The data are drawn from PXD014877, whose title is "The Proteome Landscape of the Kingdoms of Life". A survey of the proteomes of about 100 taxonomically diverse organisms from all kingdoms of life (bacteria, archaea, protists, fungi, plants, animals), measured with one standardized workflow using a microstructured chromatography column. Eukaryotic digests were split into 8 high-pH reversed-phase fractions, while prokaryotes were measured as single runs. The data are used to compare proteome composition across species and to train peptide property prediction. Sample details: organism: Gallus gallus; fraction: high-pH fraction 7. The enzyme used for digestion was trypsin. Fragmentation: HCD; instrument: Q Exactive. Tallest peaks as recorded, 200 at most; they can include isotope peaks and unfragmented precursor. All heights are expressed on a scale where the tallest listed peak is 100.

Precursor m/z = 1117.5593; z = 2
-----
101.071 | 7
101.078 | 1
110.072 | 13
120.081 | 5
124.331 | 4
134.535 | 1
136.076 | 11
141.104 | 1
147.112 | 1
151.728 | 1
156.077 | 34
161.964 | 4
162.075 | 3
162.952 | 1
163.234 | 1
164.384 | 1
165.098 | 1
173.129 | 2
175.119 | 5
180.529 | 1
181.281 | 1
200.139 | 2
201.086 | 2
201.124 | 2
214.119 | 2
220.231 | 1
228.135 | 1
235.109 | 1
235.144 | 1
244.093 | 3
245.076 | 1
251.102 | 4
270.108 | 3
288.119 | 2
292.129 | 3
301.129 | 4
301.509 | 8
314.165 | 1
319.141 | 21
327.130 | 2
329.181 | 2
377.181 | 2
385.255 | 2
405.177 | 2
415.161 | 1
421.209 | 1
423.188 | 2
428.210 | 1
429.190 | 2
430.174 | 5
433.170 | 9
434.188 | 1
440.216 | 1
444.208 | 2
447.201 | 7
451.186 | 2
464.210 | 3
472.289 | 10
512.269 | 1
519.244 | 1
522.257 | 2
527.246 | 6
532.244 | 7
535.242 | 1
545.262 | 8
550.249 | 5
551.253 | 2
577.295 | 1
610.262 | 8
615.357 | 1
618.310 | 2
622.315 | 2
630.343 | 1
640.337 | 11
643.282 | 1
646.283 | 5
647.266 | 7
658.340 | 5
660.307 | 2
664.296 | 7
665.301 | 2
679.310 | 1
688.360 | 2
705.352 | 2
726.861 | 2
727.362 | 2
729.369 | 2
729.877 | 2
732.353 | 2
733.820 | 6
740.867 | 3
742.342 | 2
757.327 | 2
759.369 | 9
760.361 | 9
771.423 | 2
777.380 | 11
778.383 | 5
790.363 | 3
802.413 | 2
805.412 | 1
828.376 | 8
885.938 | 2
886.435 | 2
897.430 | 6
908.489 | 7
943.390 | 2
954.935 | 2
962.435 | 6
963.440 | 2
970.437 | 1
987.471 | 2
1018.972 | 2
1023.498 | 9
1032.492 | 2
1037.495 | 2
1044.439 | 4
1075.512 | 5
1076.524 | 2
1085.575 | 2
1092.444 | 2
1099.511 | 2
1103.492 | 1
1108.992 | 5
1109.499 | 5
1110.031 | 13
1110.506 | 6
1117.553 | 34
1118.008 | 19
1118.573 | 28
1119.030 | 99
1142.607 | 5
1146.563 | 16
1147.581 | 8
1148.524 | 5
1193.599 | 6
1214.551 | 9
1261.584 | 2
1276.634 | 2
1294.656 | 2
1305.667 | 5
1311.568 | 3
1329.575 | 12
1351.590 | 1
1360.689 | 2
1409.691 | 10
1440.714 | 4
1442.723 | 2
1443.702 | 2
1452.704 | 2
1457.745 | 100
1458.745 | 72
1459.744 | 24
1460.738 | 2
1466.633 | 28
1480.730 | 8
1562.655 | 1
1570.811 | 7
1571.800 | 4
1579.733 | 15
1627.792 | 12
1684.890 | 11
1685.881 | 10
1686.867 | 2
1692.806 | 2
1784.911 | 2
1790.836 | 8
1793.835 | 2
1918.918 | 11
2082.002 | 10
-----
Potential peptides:
- EASYVNIPTIALC[+57.0215]NTDSPLR - 50%
- EASYVNLPTIALC[+57.0215]NTDSPLR - 50%
Neutral mass: 2233.104 Da
Marked peaks (top candidate): {"175.119": "y1", "385.255": "y3", "472.289": "y4", "688.360": "y6", "802.413": "y7", "962.435": "y8", "1075.512": "y9", "1146.563": "y10", "1360.689": "y12", "1457.745": "y13", "729.369": "y13 2+", "1570.811": "y14", "1684.890": "y15", "201.086": "b2", "288.119": "b3", "451.186": "b4", "550.249": "b5", "664.296": "b6", "777.380": "b7", "1440.714": "y13-NH3", "270.108": "b3-H2O", "433.170": "b4-H2O", "532.244": "b5-H2O", "646.283": "b6-H2O", "647.266": "b6-NH3", "759.369": "b7-H2O", "760.361": "b7-NH3", "423.188": "a4", "522.257": "a5", "1117.553": "precursor 2+", "377.181": "internal-YVN", "421.209": "internal-ASYV", "136.076": "Y immonium", "551.253": "b5 M+1", "665.301": "b6 M+1", "729.877": "y13 2+ M+1", "778.383": "b7 M+1", "963.440": "y8 M+1", "1076.524": "y9 M+1", "1458.745": "y13 M+1", "1459.744": "y13 M+2", "1460.738": "y13 M+3", "1685.881": "y15 M+1"}